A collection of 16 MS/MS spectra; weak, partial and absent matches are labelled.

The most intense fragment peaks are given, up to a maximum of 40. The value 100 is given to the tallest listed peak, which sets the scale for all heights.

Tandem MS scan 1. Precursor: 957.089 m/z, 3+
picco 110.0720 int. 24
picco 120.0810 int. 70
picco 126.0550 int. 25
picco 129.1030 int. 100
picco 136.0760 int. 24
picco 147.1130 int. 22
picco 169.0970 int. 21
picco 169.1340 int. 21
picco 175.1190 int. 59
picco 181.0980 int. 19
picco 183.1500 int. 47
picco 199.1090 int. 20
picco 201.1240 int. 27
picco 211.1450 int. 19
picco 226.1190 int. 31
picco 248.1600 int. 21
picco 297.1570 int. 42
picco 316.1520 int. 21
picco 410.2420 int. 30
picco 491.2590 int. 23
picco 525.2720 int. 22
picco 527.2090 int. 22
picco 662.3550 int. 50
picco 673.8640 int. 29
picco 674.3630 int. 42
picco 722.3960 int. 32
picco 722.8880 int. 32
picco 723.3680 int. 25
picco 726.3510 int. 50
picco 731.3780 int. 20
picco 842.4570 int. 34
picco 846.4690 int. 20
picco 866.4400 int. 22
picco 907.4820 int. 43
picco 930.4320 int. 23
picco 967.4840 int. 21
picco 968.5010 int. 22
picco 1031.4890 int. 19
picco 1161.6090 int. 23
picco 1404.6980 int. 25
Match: SSADTTPPPQLDTLS(ph)NMTGFPM(ox)SFTK at M+2 - very weak / SSADTT(ph)PPPQLDTLSNMTGFPM(ox)SFTK at M+2 - very weak / S(ph)SADTTPPPQLDTLSNMTGFPM(ox)SFTK at M+2 - very weak / SSADT(ph)TPPPQLDTLSNMTGFPM(ox)SFTK at M+2 - very weak
Labelled peaks, taking the likeliest candidate: 120.0810 F immonium | 129.1030 y1-18 | 147.1130 y1 | 248.1600 y2 | 662.3550 y6-64 | 726.3510 y6 | 866.4400 y8-64 | 930.4320 y8 | 967.4840 y9-64 | 1031.4890 y9

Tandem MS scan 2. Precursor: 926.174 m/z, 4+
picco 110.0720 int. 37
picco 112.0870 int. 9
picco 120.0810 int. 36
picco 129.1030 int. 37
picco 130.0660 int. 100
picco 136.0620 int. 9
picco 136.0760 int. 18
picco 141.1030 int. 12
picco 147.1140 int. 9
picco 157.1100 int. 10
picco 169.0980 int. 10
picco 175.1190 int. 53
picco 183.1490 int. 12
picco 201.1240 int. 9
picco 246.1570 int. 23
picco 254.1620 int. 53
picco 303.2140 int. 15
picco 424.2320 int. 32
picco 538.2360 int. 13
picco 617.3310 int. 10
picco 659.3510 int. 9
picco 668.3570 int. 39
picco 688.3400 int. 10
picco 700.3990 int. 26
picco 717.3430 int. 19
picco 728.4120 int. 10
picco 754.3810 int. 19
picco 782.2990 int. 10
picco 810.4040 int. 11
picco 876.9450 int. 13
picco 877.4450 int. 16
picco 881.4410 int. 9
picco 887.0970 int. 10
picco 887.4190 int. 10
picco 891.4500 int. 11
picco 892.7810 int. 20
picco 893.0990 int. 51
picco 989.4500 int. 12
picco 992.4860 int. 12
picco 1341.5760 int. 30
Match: RPST(ph)PGGRPIPM(ox)TVVEET(ph)PDSTGAVTHHEIEAR at M+1 - very weak / RPST(ph)PGGRPIPM(ox)T(ph)VVEETPDSTGAVTHHEIEAR at M+1 - very weak / RPS(ph)TPGGRPIPM(ox)TVVEET(ph)PDSTGAVTHHEIEAR at M+1 - very weak / RPS(ph)TPGGRPIPM(ox)T(ph)VVEETPDSTGAVTHHEIEAR at M+1 - very weak
Labelled peaks, taking the likeliest candidate: 110.0720 H immonium | 112.0870 R-17 immonium | 157.1100 y1-18 | 175.1190 y1 | 246.1570 y2 | 254.1620 b2 | 424.2320 b4-98 | 617.3310 y5 | 754.3810 y6 | 810.4040 y15^2 | 891.4500 y7 | 992.4860 y8

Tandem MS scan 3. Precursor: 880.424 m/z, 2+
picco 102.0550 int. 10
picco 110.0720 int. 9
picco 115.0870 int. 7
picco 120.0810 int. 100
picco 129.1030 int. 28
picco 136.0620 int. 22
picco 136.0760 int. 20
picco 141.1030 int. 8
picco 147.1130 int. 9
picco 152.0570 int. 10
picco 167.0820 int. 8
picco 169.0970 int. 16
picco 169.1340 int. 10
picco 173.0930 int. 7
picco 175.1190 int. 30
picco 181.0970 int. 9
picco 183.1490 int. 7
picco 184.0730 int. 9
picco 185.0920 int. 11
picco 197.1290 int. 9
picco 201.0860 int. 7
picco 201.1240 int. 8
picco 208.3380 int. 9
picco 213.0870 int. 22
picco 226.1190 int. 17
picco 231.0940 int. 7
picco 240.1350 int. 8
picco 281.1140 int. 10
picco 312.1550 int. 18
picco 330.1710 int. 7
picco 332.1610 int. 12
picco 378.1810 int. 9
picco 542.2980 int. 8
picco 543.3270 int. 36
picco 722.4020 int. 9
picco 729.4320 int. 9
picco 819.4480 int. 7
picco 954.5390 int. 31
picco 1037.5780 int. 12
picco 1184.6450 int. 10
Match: ETVFFT(ph)PQSVPVATR at M+1 - very strong
Formula: C77H120N19O26P | Explained intensity: 58% | Backbone bonds with an ion: 6 of 14 | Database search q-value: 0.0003
Labelled peaks: 102.0550 a1 | 120.0810 F immonium | 169.1340 VP-28 internal | 173.0930 AT internal | 175.1190 y1 | 197.1290 VP internal | 201.1240 TV internal | 213.0870 b2-18 | 226.1190 PQ internal | 231.0940 b2 | 312.1550 b3-18 | 330.1710 b3 | 543.3270 y5 | 729.4320 y7 | 954.5390 y9 | 1037.5780 y10-98 | 1184.6450 y11-98

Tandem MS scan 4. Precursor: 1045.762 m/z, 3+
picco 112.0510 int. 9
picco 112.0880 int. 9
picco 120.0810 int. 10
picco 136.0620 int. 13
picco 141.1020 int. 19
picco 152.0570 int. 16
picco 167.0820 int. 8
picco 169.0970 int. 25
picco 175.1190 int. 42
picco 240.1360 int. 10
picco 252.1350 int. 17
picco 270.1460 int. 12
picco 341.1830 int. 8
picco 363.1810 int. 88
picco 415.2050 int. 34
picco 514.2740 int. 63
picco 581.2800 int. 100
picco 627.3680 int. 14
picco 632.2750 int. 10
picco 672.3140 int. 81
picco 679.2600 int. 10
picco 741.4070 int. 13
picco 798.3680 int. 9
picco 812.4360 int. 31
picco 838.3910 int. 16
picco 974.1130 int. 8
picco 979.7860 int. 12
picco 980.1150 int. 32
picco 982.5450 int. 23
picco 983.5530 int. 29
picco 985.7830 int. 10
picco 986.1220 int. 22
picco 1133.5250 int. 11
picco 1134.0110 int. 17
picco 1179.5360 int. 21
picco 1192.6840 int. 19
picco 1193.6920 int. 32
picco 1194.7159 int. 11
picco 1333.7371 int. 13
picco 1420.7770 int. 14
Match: GGSGRPS(ph)PPNGYSAPYMNGGGRPS(ph)PPDGMR at M+2 - weak
Labelled peaks: 112.0880 R-17 immonium | 141.1020 AP-28 internal | 169.0970 AP internal | 175.1190 y1 | 363.1810 y3 | 415.2050 b5 | 581.2800 b7-98 | 632.2750 y12^2 | 672.3140 y6 | 679.2600 b7 | 838.3910 y8-98

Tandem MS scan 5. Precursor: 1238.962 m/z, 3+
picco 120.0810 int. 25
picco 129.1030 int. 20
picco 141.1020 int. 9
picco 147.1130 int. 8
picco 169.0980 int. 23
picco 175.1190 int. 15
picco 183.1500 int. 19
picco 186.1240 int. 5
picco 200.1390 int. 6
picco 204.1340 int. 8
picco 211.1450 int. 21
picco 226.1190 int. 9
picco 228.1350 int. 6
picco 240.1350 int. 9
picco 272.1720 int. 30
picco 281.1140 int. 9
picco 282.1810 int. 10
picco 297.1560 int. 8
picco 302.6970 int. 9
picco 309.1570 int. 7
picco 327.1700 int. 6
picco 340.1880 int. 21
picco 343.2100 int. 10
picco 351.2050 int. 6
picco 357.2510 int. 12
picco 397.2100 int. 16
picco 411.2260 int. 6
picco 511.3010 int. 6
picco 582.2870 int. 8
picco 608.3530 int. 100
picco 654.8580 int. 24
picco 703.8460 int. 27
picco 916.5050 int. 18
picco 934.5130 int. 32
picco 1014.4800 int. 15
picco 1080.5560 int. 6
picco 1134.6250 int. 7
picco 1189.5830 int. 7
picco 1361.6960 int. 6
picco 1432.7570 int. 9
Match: NLSLGQQHTTPALAPLEPALDGQFSLPQT(ph)PPAAPR at M+1 - moderate / NLSLGQQHTTPALAPLEPALDGQFS(ph)LPQTPPAAPR at M+1 - very weak
Labelled peaks, taking the likeliest candidate: 120.0810 F immonium | 141.1020 PA-28 internal | 169.0980 PA internal | 175.1190 y1 | 183.1500 PL-28 internal | 200.1390 a2 | 211.1450 PL internal | 226.1190 PQ internal | 228.1350 b2 | 240.1350 PAA internal | 272.1720 y2 | 282.1810 PAL internal | 297.1560 b3-18 | 340.1880 PLE internal | 343.2100 y3 | 397.2100 PALD internal | 411.2260 b4-17 | 511.3010 y5 | 582.2870 PALDGQ internal | 608.3530 y6 | 916.5050 y9-98 | 1014.4800 y9 | 1080.5560 b10 | 1432.7570 b14

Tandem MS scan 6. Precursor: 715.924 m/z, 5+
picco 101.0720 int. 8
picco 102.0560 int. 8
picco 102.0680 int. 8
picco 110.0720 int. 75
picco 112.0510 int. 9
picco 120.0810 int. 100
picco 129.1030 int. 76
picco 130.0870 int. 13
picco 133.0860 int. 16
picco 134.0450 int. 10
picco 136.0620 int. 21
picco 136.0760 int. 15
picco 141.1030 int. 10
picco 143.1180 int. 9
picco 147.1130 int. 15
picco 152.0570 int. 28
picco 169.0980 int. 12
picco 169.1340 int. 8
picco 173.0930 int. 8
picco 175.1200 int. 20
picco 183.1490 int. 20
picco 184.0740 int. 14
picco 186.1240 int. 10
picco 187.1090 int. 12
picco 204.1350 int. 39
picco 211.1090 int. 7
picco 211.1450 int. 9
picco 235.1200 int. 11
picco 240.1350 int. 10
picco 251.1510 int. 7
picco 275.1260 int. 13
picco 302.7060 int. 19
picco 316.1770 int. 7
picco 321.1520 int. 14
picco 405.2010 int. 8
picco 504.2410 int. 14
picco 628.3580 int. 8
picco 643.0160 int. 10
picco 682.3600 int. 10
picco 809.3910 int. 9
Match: VPHHT(ph)DYKGEPLNTN(deam)GVNGEHLSTSPAHGGADGK at M+1 - very weak / VPHHT(ph)DYKGEPLNTNGVN(deam)GEHLSTSPAHGGADGK at M+1 - very weak / VPHHTDYKGEPLNTNGVNGEHLSTS(ph)PAHGGADGK at M+2 - very weak
Labelled peaks, taking the likeliest candidate: 102.0560 E immonium | 110.0720 H immonium | 129.1030 y1-18 | 130.0870 y1-17 | 136.0760 Y immonium | 147.1130 y1 | 169.1340 a2 | 186.1240 y2-18 | 187.1090 y2-17 | 204.1350 y2 | 316.1770 b3-18 | 321.1520 y7^2 | 405.2010 y9^2 | 504.2410 y6 | 809.3910 y9

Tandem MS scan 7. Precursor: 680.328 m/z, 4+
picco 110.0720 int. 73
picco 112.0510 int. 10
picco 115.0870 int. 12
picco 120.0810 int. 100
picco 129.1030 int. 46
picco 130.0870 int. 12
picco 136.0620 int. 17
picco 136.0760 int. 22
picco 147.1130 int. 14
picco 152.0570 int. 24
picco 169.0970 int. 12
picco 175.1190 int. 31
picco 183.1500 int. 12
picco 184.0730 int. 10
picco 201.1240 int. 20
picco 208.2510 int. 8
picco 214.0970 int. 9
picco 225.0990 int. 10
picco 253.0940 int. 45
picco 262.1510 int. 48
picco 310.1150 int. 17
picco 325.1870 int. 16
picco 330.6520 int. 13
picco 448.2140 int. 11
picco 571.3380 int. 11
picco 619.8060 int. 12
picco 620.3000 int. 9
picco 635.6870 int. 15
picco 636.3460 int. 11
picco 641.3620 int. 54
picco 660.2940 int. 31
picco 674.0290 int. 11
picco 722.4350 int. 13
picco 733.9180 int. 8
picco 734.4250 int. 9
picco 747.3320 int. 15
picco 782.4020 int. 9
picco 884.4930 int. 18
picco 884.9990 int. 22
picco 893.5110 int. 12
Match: AS(ph)TLNRPHIPAPLNFNFSPDADSR at M+1 - moderate / AST(ph)LNRPHIPAPLNFNFSPDADSR at M+1 - very weak
Labelled peaks, taking the likeliest candidate: 110.0720 H immonium | 120.0810 F immonium | 175.1190 y1 | 262.1510 y2 | 325.1870 PLN internal | 330.6520 y6^2 | 448.2140 y4 | 619.8060 b11^2 | 660.2940 y6 | 747.3320 y7

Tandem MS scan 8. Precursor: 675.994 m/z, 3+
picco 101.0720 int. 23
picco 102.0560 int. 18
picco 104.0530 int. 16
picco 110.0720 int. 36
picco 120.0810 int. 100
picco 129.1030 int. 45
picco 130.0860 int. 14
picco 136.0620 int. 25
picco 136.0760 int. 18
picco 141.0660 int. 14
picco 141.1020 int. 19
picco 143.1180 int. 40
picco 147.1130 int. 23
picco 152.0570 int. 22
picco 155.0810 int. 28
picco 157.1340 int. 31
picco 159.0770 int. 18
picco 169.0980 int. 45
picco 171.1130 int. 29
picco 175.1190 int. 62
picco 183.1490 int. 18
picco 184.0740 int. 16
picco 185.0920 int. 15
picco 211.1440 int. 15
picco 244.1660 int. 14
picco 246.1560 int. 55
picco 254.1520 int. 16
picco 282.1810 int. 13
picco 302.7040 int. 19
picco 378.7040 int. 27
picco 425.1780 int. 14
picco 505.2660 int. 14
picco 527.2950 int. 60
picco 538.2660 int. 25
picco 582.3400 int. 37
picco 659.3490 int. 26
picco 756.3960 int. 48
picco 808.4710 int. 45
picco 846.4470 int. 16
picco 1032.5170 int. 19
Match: SAHELPSS(ph)SQ(deam)LPALPAPSR - very weak / SAHELPSSS(ph)QLPALPAPSR at M+1 - very weak / SAHELPS(ph)SSQLPALPAPSR at M+1 - very weak / SAHELPSS(ph)SQLPALPAPSR at M+1 - very weak
Labelled peaks, taking the likeliest candidate: 102.0560 E immonium | 110.0720 H immonium | 141.0660 b2-18 | 159.0770 b2 | 175.1190 y1 | 282.1810 LPA internal | 425.1780 b4 | 527.2950 y5 | 538.2660 b5 | 808.4710 y8

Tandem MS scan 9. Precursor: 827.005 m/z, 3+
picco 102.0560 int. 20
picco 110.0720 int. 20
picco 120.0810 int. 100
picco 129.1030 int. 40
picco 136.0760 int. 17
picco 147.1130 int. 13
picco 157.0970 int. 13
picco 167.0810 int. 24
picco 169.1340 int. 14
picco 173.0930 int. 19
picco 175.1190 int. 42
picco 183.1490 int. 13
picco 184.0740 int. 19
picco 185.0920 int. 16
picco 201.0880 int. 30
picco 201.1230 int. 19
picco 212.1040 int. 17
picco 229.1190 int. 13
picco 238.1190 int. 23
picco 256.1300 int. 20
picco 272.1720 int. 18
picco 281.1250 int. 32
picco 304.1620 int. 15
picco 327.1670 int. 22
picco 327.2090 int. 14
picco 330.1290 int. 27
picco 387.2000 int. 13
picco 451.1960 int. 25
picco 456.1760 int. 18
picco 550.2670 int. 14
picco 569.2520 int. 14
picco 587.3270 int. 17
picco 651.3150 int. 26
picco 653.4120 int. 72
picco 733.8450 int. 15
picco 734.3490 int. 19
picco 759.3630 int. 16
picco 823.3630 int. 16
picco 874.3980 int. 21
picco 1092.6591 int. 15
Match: AGTEDIAEEILDDS(ph)DGDTVM(ox)ER at M+2 - weak / AGT(ph)EDIAEEILDDSDGDTVM(ox)ER at M+2 - very weak
Labelled peaks, taking the likeliest candidate: 102.0560 E immonium | 175.1190 y1 | 212.1040 b3-18 | 304.1620 y2 | 330.1290 AEE internal | 387.2000 y3-64 | 451.1960 y3 | 456.1760 b5-18 | 550.2670 y4 | 569.2520 b6-18 | 651.3150 y5 | 759.3630 y7-64 | 823.3630 y7

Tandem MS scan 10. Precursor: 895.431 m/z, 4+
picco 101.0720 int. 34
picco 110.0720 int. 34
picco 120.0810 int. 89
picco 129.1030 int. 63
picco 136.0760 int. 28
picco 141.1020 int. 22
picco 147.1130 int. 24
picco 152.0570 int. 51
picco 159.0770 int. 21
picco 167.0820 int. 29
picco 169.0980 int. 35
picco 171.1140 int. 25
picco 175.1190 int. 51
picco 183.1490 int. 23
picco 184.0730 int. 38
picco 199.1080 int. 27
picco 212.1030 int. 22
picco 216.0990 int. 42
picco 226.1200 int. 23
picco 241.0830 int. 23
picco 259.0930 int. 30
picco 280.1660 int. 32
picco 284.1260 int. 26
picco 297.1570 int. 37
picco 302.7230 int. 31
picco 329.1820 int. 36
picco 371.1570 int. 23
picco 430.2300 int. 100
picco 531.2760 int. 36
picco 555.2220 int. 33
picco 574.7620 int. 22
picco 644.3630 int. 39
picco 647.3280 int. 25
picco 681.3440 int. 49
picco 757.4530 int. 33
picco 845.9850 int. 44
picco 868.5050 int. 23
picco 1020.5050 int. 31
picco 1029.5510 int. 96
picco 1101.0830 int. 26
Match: unidentified

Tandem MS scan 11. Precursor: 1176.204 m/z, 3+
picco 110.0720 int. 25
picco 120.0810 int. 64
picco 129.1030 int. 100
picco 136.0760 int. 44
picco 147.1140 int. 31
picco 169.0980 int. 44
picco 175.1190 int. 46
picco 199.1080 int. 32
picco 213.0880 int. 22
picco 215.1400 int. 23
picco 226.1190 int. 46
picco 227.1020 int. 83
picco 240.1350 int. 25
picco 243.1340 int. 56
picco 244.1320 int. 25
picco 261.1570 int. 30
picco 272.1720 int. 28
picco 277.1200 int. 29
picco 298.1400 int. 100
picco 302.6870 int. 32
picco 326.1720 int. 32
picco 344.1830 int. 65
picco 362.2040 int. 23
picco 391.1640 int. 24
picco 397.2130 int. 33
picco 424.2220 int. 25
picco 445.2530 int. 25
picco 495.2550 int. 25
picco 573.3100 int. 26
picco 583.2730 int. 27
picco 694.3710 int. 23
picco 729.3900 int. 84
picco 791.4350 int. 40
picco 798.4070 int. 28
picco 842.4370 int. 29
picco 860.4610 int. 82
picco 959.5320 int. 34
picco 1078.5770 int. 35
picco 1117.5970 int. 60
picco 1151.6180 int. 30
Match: FEKLEEEY(ph)NADMDDLGSVSGVSAVSTVQGNVR at M+1 - very weak / FEKLEEEYNADMDDLGSVS(ph)GVSAVSTVQGNVR at M+1 - very weak / FEKLEEEYNADMDDLGS(ph)VSGVSAVSTVQGNVR at M+1 - very weak
Labelled peaks, taking the likeliest candidate: 120.0810 F immonium | 136.0760 Y immonium | 175.1190 y1 | 226.1190 GSV-18 internal | 244.1320 GSV internal | 277.1200 b2 | 445.2530 y4 | 573.3100 y5 | 842.4370 y8-18 | 860.4610 y8 | 959.5320 y9 | 1117.5970 y11

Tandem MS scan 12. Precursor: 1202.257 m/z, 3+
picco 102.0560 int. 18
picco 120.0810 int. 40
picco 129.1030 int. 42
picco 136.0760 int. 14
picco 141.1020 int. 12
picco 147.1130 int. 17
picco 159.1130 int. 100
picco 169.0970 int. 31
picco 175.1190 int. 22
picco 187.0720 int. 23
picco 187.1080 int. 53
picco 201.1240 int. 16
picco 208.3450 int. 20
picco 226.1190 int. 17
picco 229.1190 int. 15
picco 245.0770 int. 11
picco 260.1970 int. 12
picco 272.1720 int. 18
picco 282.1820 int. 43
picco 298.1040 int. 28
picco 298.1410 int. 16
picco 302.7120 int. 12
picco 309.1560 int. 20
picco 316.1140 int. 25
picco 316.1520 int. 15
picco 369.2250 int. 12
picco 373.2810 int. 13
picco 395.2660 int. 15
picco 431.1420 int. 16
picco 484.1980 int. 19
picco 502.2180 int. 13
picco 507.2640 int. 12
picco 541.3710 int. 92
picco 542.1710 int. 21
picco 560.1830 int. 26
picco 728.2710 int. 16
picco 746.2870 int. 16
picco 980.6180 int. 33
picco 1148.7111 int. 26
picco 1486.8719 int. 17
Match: SVEGEEDIVDVTMGNTGSAKPTAS(ph)PAPQTLPALLK at M+1 - moderate / SVEGEEDIVDVTMGNTGSAKPT(ph)ASPAPQTLPALLK at M+1 - very weak
Labelled peaks, taking the likeliest candidate: 102.0560 E immonium | 129.1030 y1-18 | 147.1130 y1 | 159.1130 a2 | 169.0970 b2-18 | 187.0720 EG internal | 187.1080 b2 | 201.1240 VT internal | 226.1190 PQ internal | 229.1190 VE internal | 245.0770 ED internal | 260.1970 y2 | 282.1820 LPA internal | 298.1040 EGE-18 internal | 298.1410 b3-18 | 316.1140 EGE internal | 316.1520 b3 | 373.2810 y3 | 395.2660 LPAL internal | 431.1420 GEED internal | 484.1980 b5-18 | 502.2180 b5 | 541.3710 y5 | 728.2710 b7-18 | 746.2870 b7 | 980.6180 y9 | 1148.7111 y11 | 1486.8719 y15-98

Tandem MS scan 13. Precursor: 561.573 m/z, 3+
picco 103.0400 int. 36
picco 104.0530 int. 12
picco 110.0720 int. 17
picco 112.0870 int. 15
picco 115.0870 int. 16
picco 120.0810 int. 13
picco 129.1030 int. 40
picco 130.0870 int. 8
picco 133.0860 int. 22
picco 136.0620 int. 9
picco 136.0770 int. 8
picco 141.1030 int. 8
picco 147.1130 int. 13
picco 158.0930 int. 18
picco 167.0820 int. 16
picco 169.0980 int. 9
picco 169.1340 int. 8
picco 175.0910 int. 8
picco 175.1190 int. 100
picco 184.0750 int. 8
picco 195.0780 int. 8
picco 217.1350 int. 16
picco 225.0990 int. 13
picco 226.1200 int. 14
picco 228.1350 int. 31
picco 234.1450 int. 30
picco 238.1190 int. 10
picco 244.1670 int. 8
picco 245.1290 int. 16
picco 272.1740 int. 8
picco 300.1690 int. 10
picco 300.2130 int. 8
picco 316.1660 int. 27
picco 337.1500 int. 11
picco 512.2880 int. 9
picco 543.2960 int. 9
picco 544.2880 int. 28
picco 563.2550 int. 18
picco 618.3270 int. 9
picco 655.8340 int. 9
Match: EY(ph)DEHHLKMWSK - very weak / SHMNASATS(ph)PGSIADR at M+1 - very weak
Labelled peaks, taking the likeliest candidate: 104.0530 M immonium | 110.0720 H immonium | 129.1030 y1-18 | 130.0870 y1-17 | 136.0770 Y immonium | 147.1130 y1 | 234.1450 y2

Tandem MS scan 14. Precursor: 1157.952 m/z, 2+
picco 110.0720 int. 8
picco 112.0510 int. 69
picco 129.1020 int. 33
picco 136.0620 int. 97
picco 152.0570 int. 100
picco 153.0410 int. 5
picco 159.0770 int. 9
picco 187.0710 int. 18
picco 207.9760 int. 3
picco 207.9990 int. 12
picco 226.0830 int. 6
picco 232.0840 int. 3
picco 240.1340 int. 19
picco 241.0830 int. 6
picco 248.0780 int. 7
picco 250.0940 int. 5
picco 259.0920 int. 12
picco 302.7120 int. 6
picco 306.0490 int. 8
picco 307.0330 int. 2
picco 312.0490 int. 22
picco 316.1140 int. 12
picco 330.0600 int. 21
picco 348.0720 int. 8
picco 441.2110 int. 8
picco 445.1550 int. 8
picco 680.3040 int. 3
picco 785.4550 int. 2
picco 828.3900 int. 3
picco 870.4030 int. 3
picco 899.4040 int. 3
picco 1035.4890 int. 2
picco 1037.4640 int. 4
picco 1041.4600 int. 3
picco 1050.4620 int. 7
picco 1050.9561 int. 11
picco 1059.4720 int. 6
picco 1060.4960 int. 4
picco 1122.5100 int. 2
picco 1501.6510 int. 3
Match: DAEEKPEVHSGS(ph)ATTSS(ph)HGEV at M+1 - very weak / DAEEKPEVHSGS(ph)ATTS(ph)SHGEV at M+1 - very weak / DAEEKPEVHSGS(ph)ATT(ph)SSHGEV at M+1 - very weak / DAEEKPEVHSGS(ph)AT(ph)TSSHGEV at M+1 - very weak
Labelled peaks, taking the likeliest candidate: 110.0720 H immonium | 159.0770 a2 | 187.0710 b2 | 316.1140 b3 | 441.2110 y4 | 445.1550 b4 | 870.4030 y9-98 | 1035.4890 b9 | 1050.9561 y20-98^2 | 1122.5100 b10

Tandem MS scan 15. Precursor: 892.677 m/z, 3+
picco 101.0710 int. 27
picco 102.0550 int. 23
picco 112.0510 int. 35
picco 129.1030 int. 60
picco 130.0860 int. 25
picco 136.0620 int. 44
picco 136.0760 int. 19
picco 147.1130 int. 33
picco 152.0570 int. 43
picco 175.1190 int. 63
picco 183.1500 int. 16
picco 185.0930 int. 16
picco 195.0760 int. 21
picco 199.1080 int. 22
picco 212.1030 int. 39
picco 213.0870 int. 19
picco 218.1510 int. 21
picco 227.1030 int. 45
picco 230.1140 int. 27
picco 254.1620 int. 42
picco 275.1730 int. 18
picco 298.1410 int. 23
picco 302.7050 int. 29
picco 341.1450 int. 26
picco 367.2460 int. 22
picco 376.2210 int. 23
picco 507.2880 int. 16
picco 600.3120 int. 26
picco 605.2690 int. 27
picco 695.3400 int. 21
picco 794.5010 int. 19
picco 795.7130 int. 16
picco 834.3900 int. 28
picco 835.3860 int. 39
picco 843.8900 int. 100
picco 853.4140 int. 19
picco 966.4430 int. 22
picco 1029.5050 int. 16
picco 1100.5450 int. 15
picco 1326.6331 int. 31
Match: RPLPSSS(ph)DDDNESMMS(ph)ASTMTGAK at M+1 - very weak / RPLPS(ph)SSDDDNESMMS(ph)ASTMTGAK at M+1 - very weak / RPLPSS(ph)SDDDNESMMS(ph)ASTMTGAK at M+1 - very weak / RPLPSSS(ph)DDDNES(ph)MMSASTMTGAK at M+1 - very weak
Labelled peaks, taking the likeliest candidate: 102.0550 E immonium | 129.1030 y1-18 | 130.0860 y1-17 | 147.1130 y1 | 175.1190 b3-18^2 | 212.1030 TGA-18 internal | 218.1510 y2 | 230.1140 TGA internal | 254.1620 b2 | 275.1730 y3 | 367.2460 b3 | 376.2210 y4 | 695.3400 y7 | 966.4430 y10-98

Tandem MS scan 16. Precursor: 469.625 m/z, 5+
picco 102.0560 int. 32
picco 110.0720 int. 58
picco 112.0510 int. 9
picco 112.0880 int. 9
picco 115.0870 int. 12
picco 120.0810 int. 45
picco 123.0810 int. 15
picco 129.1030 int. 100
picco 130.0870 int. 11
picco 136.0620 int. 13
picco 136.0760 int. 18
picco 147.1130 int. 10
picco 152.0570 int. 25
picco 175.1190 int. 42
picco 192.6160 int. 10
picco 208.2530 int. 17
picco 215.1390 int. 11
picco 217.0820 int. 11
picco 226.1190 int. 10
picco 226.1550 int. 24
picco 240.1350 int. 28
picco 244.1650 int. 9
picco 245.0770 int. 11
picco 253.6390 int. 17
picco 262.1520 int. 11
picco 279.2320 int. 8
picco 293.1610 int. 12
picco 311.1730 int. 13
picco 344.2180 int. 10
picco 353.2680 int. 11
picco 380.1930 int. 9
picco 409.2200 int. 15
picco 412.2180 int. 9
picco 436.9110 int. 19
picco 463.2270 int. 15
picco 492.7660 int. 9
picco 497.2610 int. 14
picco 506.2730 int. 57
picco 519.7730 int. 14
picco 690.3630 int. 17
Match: EKATSDEEIEKPKS(ph)PSPFSR at M+2 - strong
Formula: C97H157N26O39P | Explained intensity: 40% | Backbone bonds with an ion: 5 of 19 | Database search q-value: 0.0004
Labelled peaks: 102.0560 a1 | 112.0880 R-17 immonium | 120.0810 F immonium | 175.1190 y1 | 240.1350 b2-18 | 253.6390 y4^2 | 262.1520 y2 | 311.1730 b3-18 | 380.1930 y7-98^2 | 409.2200 y3 | 412.2180 b4-18 | 492.7660 y9-98^2 | 506.2730 y4 | 690.3630 y6

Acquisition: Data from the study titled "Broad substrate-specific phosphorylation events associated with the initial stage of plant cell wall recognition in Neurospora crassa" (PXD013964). The sample originates from Neurospora crassa. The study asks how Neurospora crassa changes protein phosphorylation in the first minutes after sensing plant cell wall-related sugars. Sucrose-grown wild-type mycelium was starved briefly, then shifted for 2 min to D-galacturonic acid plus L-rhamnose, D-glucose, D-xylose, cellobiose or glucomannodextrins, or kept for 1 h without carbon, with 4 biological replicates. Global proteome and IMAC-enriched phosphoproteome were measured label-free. The protease used was trypsin. Data acquired on Q Exactive.